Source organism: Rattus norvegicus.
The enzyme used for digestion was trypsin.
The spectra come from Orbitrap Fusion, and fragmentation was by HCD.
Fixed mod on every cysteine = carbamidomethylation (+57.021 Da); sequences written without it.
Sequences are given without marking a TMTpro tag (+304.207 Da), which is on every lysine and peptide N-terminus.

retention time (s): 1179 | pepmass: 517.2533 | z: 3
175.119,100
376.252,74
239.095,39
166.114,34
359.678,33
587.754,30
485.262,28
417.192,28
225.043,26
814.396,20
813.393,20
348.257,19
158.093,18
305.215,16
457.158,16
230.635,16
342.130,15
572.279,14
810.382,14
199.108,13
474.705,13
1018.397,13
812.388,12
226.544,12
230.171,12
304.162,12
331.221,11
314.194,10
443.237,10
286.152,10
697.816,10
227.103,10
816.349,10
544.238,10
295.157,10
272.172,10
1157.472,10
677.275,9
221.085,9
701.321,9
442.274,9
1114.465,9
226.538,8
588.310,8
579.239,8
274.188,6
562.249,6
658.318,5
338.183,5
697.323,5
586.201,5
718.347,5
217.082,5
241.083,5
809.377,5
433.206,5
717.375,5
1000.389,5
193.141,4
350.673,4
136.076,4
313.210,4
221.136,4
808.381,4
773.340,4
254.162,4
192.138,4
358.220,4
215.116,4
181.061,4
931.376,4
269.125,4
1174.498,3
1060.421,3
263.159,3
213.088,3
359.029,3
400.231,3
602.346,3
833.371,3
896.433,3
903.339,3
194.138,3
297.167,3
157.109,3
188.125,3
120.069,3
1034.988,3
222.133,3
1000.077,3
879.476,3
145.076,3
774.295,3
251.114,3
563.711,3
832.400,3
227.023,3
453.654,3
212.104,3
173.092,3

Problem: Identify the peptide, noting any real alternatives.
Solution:
1. APEDDEEERR (confidence 99%)

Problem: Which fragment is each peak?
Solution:
175.119	y1
331.221	y2
166.114	y2 2+
230.635	y3 2+
295.157	y4 2+
718.347	y5
359.678	y5 2+
833.371	y6
417.192	y6 2+
474.705	y7 2+
1174.498	y9
587.754	y9 2+
376.252	b1
602.346	b3
717.375	b4
832.400	b5
157.109	y1-H2O
158.093	y1-NH3
313.210	y2-H2O
314.194	y2-NH3
443.237	y3-NH3
572.279	y4-NH3
286.152	y4-H2O 2+
701.321	y5-NH3
350.673	y5-H2O 2+
816.349	y6-NH3
931.376	y7-NH3
1060.421	y8-NH3
1157.472	y9-NH3
579.239	y9-NH3 2+
814.396	b5-H2O
348.257	a1
199.108	int(PE-CO)
227.103	int(PE)
342.130	int(PED)
457.158	int(PEDD)
544.238	int(EEER)
586.201	int(PEDDE)
305.215	tag ion